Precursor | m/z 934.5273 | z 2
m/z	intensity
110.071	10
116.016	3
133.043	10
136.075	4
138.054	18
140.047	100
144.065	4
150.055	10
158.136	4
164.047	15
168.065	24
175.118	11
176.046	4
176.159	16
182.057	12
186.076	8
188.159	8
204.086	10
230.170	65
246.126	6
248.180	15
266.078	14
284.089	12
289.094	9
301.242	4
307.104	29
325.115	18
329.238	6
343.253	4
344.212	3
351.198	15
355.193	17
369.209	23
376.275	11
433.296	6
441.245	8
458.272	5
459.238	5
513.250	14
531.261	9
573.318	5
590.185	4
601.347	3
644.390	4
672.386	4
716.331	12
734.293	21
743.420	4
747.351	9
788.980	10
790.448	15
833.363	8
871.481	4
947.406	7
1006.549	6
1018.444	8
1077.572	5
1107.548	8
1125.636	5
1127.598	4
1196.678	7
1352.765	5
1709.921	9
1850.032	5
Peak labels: 175.118 -> y1; 230.170 -> cleaved tag; 441.245 -> y4-NH3; 458.272 -> y4; 573.318 -> b4; 644.390 -> a5; 672.386 -> b5; 743.420 -> b6; 871.481 -> b8; 1125.636 -> y12; 1127.598 -> b11; 1196.678 -> y13; 1352.765 -> y15
Call: [TMT6plex]-GTQGVAGAAGQIGLP[Oxidation]GLR
Probability: 0.40
Observed mass: 1867.040 Da

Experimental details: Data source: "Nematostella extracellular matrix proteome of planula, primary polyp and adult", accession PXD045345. The sample analysed here came from Nematostella vectensis. Sample details: material: decellularized mesoglea (extracellular matrix). Digested with trypsin. MS instrument: Q Exactive.